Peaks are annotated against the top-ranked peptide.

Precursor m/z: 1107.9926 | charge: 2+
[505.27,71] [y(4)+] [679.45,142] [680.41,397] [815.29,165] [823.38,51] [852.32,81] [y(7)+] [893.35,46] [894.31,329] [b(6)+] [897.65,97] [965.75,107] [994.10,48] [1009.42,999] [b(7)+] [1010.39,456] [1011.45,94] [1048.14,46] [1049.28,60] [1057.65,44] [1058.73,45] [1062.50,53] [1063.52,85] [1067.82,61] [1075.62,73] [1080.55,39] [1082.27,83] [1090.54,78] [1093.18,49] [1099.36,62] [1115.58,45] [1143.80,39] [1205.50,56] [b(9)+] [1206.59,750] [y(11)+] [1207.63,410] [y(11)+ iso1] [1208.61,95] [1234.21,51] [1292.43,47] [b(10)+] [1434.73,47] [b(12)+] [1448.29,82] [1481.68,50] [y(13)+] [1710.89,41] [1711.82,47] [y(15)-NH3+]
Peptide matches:
1. (+229.16)-GEASC(+57.02)C(+57.02)DPVSAAFEGC(+57.02)LR, probability 0.90
Modified residues: a TMT 6/10/11-plex tag on the N-terminus, carbamidomethylation on C5, carbamidomethylation on C6 and carbamidomethylation on C16
Precursor error: -0.0 ppm
Cleavages seen: 8 of 17
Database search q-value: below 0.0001
Precursor neutral mass: 2213.971 Da
Residues the ladder does not order: G1-C5, P8-V9, F13-E14, G15-R18

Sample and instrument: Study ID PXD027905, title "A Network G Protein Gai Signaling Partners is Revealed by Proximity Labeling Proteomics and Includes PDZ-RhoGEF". Biological source: Homo sapiens. Proteins were cut into peptides with trypsin. Acquired on Orbitrap Fusion with CID. Low-resolution MS/MS; allow 0.5 m/z on fragment masses.